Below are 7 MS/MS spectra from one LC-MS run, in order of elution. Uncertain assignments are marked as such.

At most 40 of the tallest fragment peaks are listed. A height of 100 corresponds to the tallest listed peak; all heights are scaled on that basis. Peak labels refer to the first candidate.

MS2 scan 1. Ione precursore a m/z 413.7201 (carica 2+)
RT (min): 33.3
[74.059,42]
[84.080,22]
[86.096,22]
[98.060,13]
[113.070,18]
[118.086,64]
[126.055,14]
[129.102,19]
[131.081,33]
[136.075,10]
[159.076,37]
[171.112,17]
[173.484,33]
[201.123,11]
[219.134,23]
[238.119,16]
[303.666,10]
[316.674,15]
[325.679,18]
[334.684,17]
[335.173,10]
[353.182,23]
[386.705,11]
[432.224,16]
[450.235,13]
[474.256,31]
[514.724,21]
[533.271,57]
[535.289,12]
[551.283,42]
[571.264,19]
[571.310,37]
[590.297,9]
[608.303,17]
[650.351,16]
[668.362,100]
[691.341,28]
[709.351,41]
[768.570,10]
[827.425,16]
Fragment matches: y7 668.362, y1 118.086, internal PPPGTT 551.283, immonium T 74.059, b8 709.351, y6 571.310, b2 159.076, a2 131.081, y5 474.256, b8-H2O 691.341, y2 219.134, b4 353.182, b7 608.303, b5-H2O 432.224, b3-H2O 238.119, y7-H2O 650.351, b5 450.235, y2-H2O 201.123, b4-H2O 335.173, b7-H2O 590.297
Candidates, best first:
1. GTPPPGTTV	0.98
Theoretical neutral mass: 825.4232 Da
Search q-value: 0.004
Order not shown by the fragments: G1-T2, G6-T7

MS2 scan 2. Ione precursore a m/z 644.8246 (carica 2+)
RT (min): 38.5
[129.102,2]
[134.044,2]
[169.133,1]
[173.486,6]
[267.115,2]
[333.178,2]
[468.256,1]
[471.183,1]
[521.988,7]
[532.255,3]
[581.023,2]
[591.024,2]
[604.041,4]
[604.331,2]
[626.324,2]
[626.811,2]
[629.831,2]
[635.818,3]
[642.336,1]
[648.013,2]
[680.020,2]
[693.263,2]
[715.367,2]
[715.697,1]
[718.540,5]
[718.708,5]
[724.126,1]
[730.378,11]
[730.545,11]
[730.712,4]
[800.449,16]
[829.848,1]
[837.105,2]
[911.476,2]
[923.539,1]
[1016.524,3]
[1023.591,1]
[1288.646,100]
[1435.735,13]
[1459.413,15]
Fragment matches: no ion series assigned
Candidates, best first: no reliable match

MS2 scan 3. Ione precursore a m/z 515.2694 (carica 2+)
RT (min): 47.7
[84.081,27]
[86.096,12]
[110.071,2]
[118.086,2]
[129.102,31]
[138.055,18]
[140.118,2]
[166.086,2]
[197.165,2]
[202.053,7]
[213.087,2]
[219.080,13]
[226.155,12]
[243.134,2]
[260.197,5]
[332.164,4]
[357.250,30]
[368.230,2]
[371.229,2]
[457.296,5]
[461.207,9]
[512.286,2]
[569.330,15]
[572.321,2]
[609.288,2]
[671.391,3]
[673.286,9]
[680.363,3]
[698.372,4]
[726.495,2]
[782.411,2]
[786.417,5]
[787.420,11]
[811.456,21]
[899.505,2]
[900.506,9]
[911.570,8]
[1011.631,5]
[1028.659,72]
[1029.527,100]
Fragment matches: precursor 1029.527, y3 357.250, immonium K-NH3 84.081, y7 811.456, y5 569.330, b2 219.080, immonium L/I 86.096, b4 461.207, b6 673.286, b3 332.164, y6 698.372, y6-H2O 680.363
Candidates, best first:
1. SMLEDPKLP	0.80

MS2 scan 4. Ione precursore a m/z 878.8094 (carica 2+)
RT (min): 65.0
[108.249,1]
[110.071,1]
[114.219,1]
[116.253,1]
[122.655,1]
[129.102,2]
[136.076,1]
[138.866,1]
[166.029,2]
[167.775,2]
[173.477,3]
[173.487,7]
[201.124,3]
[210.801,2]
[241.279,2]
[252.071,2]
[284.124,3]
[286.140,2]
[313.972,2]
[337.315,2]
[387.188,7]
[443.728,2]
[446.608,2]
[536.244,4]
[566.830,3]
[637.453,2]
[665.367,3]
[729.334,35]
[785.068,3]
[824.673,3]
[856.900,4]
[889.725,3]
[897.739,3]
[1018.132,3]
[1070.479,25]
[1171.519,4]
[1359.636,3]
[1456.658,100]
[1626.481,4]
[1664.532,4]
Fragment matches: no ion series assigned
Candidates, best first: unknown

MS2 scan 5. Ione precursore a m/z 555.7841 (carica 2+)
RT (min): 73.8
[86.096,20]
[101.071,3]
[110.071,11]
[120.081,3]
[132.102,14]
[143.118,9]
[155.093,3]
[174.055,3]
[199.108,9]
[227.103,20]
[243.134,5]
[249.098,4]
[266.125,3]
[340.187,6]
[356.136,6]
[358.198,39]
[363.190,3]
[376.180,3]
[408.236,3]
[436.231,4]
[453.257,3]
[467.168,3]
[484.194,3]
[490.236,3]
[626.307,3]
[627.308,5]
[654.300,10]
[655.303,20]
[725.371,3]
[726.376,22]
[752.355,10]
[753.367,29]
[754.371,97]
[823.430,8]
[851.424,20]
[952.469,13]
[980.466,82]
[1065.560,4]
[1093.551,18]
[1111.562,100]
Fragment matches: no ion series assigned
Candidates, best first: no peptide assigned

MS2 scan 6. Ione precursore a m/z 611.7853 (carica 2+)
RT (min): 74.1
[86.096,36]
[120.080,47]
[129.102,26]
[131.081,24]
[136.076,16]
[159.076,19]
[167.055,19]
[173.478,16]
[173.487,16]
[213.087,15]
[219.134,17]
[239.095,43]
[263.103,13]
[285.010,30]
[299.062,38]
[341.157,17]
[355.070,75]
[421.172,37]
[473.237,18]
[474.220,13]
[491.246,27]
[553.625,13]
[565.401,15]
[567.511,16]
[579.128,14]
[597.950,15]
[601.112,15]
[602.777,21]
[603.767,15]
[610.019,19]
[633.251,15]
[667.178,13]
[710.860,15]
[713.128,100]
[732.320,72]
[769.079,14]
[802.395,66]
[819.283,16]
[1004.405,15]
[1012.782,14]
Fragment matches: b7 732.320, y8 802.395, immonium F 120.080, b4 421.172, immonium L/I 86.096, y5 491.246, a2 131.081, precursor-H2O++ 602.777, b2 159.076, y5-H2O 473.237, y2 219.134, b6 633.251, y5-NH3 474.220
Candidates, best first:
1. SAFDPDVGTNSL	0.90
Theoretical neutral mass: 1221.5513 Da
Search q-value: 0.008
Order not shown by the fragments: S1-A2, F3-D4, P5-D6, G8-N10, S11-L12

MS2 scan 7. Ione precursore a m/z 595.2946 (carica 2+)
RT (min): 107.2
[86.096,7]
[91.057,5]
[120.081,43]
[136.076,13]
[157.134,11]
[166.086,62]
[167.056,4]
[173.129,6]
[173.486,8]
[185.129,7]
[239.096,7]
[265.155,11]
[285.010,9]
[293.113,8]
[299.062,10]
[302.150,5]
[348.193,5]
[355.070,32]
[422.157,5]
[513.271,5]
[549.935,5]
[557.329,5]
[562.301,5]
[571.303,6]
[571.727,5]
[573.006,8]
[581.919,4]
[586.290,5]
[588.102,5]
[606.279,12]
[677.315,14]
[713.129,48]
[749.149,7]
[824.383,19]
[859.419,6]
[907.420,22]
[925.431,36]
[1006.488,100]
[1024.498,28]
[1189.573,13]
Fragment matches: b9-H2O 1006.488, y1 166.086, immonium F 120.081, b8 925.431, b9 1024.498, b8-H2O 907.420, b7 824.383, b6 677.315, immonium Y 136.076, precursor 1189.573, b5 606.279, y2 265.155, a2 157.134, internal YE 293.113, b2 185.129, immonium L/I 86.096, y4 513.271, precursor-H2O++ 586.290, internal YEE 422.157, b3 348.193
Candidates, best first:
1. ALYEEAFTVF	0.98
Theoretical neutral mass: 1188.5703 Da
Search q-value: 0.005
Order not shown by the fragments: A1-L2

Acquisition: The sample was sourced from Homo sapiens. Sample conditions: run type: fraction series; strain: SK-N-MC expressing HLA-A*02:01; material: cells; health: Ewing sarcoma; treatment: untreated; extract: HLA class I peptides (bb7.2 immunoprecipitation); fraction: 9. The peptides went into the measurement without being digested by a protease. Note that the instrument was Orbitrap Fusion.